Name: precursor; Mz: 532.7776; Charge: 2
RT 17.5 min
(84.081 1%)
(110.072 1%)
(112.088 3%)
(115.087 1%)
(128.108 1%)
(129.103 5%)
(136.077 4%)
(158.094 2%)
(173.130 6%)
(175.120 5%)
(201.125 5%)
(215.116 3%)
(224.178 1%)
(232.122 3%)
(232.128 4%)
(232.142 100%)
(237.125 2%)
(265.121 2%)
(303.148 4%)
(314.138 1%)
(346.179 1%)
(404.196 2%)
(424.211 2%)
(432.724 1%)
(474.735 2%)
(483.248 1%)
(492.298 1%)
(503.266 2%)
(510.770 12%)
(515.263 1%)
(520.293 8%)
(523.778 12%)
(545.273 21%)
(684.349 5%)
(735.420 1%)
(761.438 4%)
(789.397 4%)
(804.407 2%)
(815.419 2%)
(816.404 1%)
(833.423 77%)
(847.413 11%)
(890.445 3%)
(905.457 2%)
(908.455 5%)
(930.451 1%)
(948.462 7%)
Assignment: VTYRPTDGR [99%]
Mods: none
Chemical formula: C45H73N15O15
Calculated mass: 1063.5411 Da
Share of listed intensity explained: 84%
Cleavages seen: 5 of 8
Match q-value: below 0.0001
Measured neutral mass: 1063.541 Da
Order not fixed by the main ion series: Y3-R4, P5-D7
Annotation:
y1 +R	175.120
y2 +G	232.142
y5 +PTD	545.273
y7^2 +YR	432.724
y8^2 +T	483.248
b2 +VT	201.125
b4 +YR	520.293
b7 +PTD	833.423
b8 +G	890.445
y1-17	158.094
y2-17	215.116
y6-17	684.349
y7-17	847.413
y7-17^2	424.211
y8-17	948.462
y8-17^2	474.735
b3-18	346.179
b4-17	503.266
b7-18	815.419
b7-17	816.404
a2	173.130
a4	492.298
parent-18^2	523.778
int. TY-28	237.125
int. TY	265.121
int. PTD	314.138
imm R-17	112.088
imm Y	136.077

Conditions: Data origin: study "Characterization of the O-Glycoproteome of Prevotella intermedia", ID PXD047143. Sample origin: Prevotella intermedia ATCC 25611 = DSM 20706. Sample conditions: strain: ATCC 25611. The peptides come from proteins digested with trypsin. The measurements were made on Orbitrap Fusion Lumos.